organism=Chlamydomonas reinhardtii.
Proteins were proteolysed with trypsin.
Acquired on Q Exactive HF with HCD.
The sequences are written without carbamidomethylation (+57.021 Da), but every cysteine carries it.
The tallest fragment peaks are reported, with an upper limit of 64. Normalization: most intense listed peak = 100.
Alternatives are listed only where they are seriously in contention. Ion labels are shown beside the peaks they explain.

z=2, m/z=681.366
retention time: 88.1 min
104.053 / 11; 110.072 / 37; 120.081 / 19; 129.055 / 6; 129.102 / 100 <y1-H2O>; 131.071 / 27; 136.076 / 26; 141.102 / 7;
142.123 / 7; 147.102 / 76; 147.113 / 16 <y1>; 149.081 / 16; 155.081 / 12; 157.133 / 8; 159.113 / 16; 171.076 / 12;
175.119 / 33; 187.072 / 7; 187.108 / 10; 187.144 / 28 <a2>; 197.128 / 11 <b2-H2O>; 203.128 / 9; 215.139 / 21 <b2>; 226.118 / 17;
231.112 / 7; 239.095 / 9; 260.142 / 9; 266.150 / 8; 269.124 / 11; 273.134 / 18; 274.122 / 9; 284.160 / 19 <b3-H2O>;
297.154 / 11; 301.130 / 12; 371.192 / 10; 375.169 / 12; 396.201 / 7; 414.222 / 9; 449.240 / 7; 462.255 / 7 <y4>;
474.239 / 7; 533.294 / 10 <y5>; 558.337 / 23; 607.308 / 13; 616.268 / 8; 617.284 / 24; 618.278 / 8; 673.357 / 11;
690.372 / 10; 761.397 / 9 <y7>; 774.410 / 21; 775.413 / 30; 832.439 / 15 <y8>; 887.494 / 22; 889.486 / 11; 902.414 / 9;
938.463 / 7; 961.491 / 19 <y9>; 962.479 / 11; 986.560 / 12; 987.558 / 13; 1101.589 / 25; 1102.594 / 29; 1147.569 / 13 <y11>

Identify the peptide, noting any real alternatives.
LTSVEAEVADVTK
Estimated confidence: secure, 99%
Other candidates: none close